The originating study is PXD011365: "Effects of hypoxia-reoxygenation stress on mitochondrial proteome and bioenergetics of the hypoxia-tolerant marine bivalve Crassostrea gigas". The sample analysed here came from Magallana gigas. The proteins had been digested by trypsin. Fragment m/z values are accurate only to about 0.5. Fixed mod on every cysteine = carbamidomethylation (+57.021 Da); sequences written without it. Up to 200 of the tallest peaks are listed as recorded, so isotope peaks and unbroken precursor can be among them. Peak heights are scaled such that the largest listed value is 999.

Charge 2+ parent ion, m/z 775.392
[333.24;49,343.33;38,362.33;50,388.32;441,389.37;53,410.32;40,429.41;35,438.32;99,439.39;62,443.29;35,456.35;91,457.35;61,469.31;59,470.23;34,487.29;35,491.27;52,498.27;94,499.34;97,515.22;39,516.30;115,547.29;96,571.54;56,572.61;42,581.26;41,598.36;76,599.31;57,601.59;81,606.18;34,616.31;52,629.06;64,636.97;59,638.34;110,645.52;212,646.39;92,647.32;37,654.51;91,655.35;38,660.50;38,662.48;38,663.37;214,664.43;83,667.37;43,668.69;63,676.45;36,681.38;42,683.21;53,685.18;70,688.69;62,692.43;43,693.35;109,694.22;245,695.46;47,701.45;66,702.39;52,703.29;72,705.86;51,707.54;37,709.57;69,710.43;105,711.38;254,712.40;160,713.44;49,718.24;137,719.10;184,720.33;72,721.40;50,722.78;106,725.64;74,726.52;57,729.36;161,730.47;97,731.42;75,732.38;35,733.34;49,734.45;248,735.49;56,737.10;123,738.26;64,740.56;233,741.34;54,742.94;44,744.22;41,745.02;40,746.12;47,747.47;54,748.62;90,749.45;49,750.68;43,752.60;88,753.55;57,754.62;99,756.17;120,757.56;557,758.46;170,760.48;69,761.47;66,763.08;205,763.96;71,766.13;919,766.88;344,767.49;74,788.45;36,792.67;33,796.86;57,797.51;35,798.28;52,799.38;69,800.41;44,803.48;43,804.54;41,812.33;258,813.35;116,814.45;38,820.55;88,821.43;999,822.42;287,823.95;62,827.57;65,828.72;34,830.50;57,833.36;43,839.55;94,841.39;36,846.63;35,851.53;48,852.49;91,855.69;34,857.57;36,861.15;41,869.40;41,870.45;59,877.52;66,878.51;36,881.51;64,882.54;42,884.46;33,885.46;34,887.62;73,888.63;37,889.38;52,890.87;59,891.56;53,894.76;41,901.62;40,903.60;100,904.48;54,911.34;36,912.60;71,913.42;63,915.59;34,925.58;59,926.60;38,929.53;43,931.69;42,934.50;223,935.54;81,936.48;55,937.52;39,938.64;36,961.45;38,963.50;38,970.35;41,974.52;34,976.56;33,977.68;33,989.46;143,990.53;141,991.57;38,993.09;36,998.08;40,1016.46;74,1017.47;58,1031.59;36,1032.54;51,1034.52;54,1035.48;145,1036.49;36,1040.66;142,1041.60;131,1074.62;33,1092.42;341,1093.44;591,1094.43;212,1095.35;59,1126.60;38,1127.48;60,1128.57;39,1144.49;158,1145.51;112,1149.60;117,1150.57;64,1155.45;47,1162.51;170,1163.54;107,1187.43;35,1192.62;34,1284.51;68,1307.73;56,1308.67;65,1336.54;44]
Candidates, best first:
1. LEGTNTISAFQPGSK (probable, 90%)
Mods: none
Calculated monoisotopic mass: 1548.7784 Da
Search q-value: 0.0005
Precursor neutral mass: 1548.769 Da
Interpreted peaks:
ion	m/z
y4	388.32
y4 M+1	389.37
a5	487.29
b5-17 or y5-18	498.27
b5	515.22
y5	516.30
b6	616.31
y13(2+)	654.51
y6	663.37
y6 M+1	664.43
b7-18	711.38
y14(2+)	719.10
b7	729.36
b7 M+1	730.47
y7	734.45
y7 M+1	735.49
precursor-18(2+)	766.13
b8-17	799.38
b8-17 M+1	800.41
y8	821.43
y8 M+1	822.42
b9-18	869.40
b9-17	870.45
y9	934.50
y9 M+1	935.54
b10	1034.52
y10	1035.48
y10 M+1	1036.49
b11-18	1144.49
y11	1149.60
y11 M+1	1150.57
b11	1162.51
b11 M+1	1163.54